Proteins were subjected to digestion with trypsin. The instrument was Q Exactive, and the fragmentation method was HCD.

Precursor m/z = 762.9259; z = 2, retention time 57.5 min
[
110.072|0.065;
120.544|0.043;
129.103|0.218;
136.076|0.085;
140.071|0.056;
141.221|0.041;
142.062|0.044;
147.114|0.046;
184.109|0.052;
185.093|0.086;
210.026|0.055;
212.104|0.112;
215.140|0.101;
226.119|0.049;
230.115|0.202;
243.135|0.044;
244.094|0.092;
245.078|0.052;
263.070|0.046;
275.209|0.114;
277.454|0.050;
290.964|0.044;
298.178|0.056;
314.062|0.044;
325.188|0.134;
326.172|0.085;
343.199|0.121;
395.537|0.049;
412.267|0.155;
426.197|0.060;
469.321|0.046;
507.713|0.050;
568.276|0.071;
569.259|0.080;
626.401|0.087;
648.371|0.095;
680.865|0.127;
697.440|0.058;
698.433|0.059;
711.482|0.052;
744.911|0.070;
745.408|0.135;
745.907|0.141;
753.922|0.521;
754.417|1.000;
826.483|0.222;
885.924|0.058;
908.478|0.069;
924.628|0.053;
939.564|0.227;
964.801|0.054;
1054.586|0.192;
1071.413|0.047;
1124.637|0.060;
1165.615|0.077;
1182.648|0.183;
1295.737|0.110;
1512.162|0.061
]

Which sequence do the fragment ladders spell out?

In neutral form, the 2+ precursor at m/z 762.9259 has a mass of 1523.837 Da.

Beginning at water plus a proton (19.018), read the y ions from the C-terminus:
y1 147.114: +128.096 = K
y2 275.209: +128.095 = K
y3 412.267: +137.058 = H
y5 626.401: +214.134 = a gap (could be L/I + T, in either order)
y6 697.440: +71.039 = A
y7 826.483: +129.043 = E
y8 939.564: +113.081 = L/I
y9 1054.586: +115.022 = D
y10 1182.648: +128.062 = Q
y11 1295.737: +113.089 = L/I
Interval from the last y ion to the full peptide (MH+): 229.11 = a gap (could be Q + T, in either order)

b series read N-terminus first; origin at a proton (1.007):
b2 230.115: +229.108 = a gap (could be Q + T, in either order)
b3 343.199: +113.084 = L/I

So far the sequence reads [229.108]LQDLEA[214.134]HKK, with masses in place of the unread parts. L is written for L/I.

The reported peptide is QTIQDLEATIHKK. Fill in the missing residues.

QT weighs 229.106, for the gap of 229.108.
TI weighs 214.132, for the gap of 214.134.
Its calculated mass is 1523.831 Da, and the precursor gives 1523.837.

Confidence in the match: 99%
Ions assigned:
m/z 147.114: y1
m/z 275.209: y2
m/z 412.267: y3
m/z 626.401: y5
m/z 697.440: y6
m/z 826.483: y7
m/z 939.564: y8
m/z 1054.586: y9
m/z 1182.648: y10
m/z 1295.737: y11
m/z 648.371: y11++
m/z 230.115: b2
m/z 343.199: b3
m/z 129.103: y1-H2O
m/z 1165.615: y10-NH3
m/z 212.104: b2-H2O
m/z 325.188: b3-H2O
m/z 326.172: b3-NH3
m/z 568.276: b5-H2O
m/z 569.259: b5-NH3
m/z 680.865: b12-H2O++
m/z 753.922: precursor-H2O++
m/z 754.417: precursor-NH3++
m/z 215.140: internal TI
m/z 243.135: internal LE
m/z 244.094: internal QD
m/z 110.072: imm H